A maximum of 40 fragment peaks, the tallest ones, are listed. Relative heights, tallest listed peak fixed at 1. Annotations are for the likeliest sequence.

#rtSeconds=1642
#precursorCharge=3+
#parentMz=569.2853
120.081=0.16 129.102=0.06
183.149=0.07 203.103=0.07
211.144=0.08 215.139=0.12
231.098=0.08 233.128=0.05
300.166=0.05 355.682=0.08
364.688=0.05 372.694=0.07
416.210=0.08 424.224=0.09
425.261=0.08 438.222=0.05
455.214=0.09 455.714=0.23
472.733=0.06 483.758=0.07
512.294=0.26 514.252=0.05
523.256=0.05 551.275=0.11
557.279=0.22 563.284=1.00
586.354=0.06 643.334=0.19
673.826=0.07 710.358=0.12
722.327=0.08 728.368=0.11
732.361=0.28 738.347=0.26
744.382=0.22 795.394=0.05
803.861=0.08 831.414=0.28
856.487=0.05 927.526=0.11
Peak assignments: 425.26 y3 | 512.29 y4 | 643.33 y5 | 744.38 y6 | 372.69 y6 2+ | 831.41 y7 | 416.21 y7 2+ | 732.36 y12 2+ | 728.37 b6 | 364.69 b6 2+ | 438.22 b7 2+ | 710.36 b6-H2O | 355.68 b6-H2O 2+ | 472.73 b8-H2O 2+ | 523.26 b9-H2O 2+ | 215.14 a2 | 563.28 p-H2O 3+ | 120.08 imm(F)
Matches:
* ELSRNQFSTMSHLR (confidence 0.99)
Molecular formula: C71H116N24O23S
Monoisotopic mass: 1704.8366 Da
Precursor mass error: -1.5 ppm
Intensity explained: 61%
Neutral mass: 1704.834 Da
Stretches of unproven order: E1-L2, S3-Q6, H12-R14

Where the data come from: Experimental condition: run type: standard. The method of fragmentation was HCD. The sample consists of synthetic peptides.